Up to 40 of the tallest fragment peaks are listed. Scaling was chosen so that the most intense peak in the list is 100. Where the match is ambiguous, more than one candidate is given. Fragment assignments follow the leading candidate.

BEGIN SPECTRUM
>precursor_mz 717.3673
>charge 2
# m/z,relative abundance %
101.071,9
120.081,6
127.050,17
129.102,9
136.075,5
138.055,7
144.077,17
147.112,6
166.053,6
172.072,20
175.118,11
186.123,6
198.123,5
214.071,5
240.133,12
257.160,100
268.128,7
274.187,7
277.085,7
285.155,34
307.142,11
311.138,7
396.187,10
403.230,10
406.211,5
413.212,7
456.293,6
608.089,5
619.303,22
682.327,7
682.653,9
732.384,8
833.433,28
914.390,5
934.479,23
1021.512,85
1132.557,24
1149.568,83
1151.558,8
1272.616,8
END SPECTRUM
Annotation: 175.118 -> y1 +R; 274.187 -> y2 +V; 403.230 -> y3 +E; 619.303 -> y5 +TD; 732.384 -> y6 +I; 833.433 -> y7 +T; 934.479 -> y8 +T; 1021.512 -> y9 +S; 1149.568 -> y10 +Q; 172.072 -> b1 +(+57.02)-N; 285.155 -> b2 +L; 413.212 -> b3 +Q; 1132.557 -> y10-17; 268.128 -> b2-17; 396.187 -> b3-17; 144.077 -> a1; 257.160 -> a2; 101.071 -> imm Q
Leading candidate: (+57.02)-NLQSTTITDEVR (80%)
Precursor neutral mass: 1432.720 Da

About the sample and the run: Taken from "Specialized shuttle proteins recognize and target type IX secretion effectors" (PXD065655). The sample derives from Flavobacterium johnsoniae. Sample conditions: strain: CJ1827 (streptomycin-resistant derivative of ATCC 17061); material: cell lysate; medium: Casitone Yeast Extract (CYE); extract: anti-GFP co-immunoprecipitation after DSSO cross-linking. The peptides come from proteins digested with trypsin. Which instrument? Q Exactive Plus. Multiply charged fragments may be listed at their singly charged m/z, since the data were charge-deconvoluted.